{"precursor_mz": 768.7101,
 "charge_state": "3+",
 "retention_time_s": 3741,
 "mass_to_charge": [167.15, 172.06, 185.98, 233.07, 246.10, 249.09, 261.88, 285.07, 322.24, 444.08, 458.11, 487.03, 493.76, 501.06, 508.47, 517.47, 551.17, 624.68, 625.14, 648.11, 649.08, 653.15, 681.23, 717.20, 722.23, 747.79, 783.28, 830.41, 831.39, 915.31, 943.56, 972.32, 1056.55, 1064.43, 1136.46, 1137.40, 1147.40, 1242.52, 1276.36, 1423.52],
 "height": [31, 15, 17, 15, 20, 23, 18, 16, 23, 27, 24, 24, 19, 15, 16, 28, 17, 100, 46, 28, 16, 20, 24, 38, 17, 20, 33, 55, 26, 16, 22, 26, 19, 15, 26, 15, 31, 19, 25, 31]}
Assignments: y2 +FR = 322.24; y5 +SNH(cam) = 717.20; y6 +L = 830.41; y7 +L = 943.56; y8 +L = 1056.55; y10 +AD = 1242.52; b7 = 915.31; b10^2+ +FAD = 624.68; b11^2+ +L = 681.23; a2 = 249.09; b7^2+ or y11-H2O^3+ = 458.11; y6 13C = 831.39
Best match: FETDREHFADLLLSNH(cam)FR [very low, 35%]

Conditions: The proteins were cleaved with trypsin. Fragmentation by HCD. Fragments were measured at unit resolution, so match them within 0.5 m/z.